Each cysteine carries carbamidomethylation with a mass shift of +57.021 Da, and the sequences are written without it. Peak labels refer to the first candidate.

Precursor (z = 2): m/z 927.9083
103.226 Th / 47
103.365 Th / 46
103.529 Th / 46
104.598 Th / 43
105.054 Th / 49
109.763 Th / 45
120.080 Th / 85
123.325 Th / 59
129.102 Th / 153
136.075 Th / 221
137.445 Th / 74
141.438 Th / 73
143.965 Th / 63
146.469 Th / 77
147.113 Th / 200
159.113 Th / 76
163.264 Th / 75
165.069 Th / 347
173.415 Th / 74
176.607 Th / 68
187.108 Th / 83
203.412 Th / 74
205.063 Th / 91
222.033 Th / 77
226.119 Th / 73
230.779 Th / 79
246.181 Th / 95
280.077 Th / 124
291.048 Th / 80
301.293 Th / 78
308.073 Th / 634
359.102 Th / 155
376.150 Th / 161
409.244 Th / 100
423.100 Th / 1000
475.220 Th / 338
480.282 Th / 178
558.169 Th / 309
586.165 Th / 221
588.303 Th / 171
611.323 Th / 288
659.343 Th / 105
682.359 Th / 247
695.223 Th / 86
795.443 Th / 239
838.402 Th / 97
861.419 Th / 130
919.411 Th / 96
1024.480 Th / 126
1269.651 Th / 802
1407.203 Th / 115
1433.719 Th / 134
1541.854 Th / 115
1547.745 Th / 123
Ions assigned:
- 147.113: y1
- 246.181: y2
- 409.244: y3
- 480.282: y4
- 611.323: y5
- 682.359: y6
- 795.443: y7
- 1269.651: y11
- 1547.745: y13
- 308.073: b2
- 423.100: b3
- 586.165: b4
- 129.102: y1-H2O
- 359.102: b3-CH4SO
- 280.077: a2
- 558.169: a4
- 376.150: internal-DYP
- 475.220: internal-PDYV
- 588.303: internal-PDYVI
- 659.343: internal-PDYVIA
- 136.075: imm. Y
Sequence: M[+15.9949]CDYPDYVIAMAYVK (confidence 0.99)
Modified residues: oxidation on M1; Molecular formula: C83H123N17O25S3; Calculated monoisotopic mass: 1853.8038 Da; Error: -1.0 ppm; Backbone bonds with an ion: 10 of 14; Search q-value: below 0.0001; Order not fixed by the main ion series: M1-C2, P5-V8

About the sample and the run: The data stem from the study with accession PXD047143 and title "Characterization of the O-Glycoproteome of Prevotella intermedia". The sample was prepared from Prevotella intermedia ATCC 25611 = DSM 20706. Recorded for this sample: strain: ATCC 25611. Digested with trypsin. The instrument used was Orbitrap Fusion Lumos.